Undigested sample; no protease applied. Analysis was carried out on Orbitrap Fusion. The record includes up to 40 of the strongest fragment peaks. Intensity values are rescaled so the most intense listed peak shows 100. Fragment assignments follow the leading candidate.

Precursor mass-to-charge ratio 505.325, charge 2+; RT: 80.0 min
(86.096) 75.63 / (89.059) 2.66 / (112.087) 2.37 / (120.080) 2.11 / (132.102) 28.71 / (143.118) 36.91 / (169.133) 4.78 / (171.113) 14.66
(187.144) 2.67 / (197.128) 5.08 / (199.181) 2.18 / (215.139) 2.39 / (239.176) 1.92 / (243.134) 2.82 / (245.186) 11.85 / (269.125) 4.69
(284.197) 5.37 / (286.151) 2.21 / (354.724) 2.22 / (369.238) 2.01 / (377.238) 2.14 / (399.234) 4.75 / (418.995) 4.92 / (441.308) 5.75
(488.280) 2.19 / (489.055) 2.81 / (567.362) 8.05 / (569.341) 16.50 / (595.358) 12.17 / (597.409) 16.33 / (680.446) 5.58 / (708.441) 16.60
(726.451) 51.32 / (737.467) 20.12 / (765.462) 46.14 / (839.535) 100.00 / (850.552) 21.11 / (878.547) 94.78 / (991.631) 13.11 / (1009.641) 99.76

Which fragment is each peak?
132.102 y1; 245.186 y2; 441.308 y4; 597.409 y5; 726.451 y6; 839.535 y7; 171.113 b2; 284.197 b3; 569.341 b5; 765.462 b7; 878.547 b8; 708.441 y6-H2O; 354.724 y6-H2O 2+; 143.118 a2; 737.467 a7; 850.552 a8; 1009.641 prec; 169.133 internal PV-CO; 197.128 internal PV; 215.139 internal LE-CO; 243.134 internal LE; 286.151 internal ER; 399.234 internal LER; 86.096 imm L/I; 112.087 imm R-NH3

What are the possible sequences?
GLLERPVLL
Chance of being right: 99%
Alternatives: none

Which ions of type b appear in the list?
b2, b3, b5, b7 and b8.

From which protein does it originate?
Ciliogenesis and planar polarity effector 2 (CPLANE2, Q9BU20), residues 38 to 46.